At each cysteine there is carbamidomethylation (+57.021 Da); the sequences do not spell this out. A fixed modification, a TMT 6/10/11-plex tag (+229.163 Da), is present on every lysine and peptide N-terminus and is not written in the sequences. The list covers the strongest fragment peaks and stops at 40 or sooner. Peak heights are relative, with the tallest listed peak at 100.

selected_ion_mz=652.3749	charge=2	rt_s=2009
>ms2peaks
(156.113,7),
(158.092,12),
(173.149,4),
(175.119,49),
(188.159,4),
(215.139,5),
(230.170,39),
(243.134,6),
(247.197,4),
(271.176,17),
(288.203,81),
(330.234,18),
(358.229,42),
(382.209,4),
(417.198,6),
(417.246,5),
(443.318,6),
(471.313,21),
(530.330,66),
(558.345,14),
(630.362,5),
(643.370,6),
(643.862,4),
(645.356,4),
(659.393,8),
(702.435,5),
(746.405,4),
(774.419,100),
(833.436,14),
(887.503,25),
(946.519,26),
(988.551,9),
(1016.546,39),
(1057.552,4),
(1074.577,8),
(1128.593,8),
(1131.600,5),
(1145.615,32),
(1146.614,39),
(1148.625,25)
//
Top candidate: QLSTDLELR
Assignment confidence: almost certain, 99%
Modified residues: only the fixed ones
Chemical formula: C53[13C]4H99N14[15N]O19
Mass error: +0.5 ppm
Explained intensity: 80%
Bond coverage: 8 of 8
Order not fixed by the main ion series: none
Assignments: 175.119 is y1; 288.203 is y2; 417.246 is y3; 530.330 is y4; 645.356 is y5; 746.405 is y6; 833.436 is y7; 946.519 is y8; 358.229 is b1; 471.313 is b2; 558.345 is b3; 659.393 is b4; 774.419 is b5; 887.503 is b6; 1016.546 is b7; 158.092 is y1-NH3; 271.176 is y2-NH3; 330.234 is a1; 443.318 is a2; 988.551 is a7; 643.370 is prec-H2O++; 643.862 is prec-NH3++; 215.139 is internal LE-CO; 243.134 is internal LE; 417.198 is internal LSTD; 230.170 is tag ion

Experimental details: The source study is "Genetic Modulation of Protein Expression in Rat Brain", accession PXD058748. In terms of species, the sample is from Rattus norvegicus. The sample: material: whole brain. Proteins were subjected to digestion with trypsin. Run on Orbitrap Fusion, fragmented with HCD.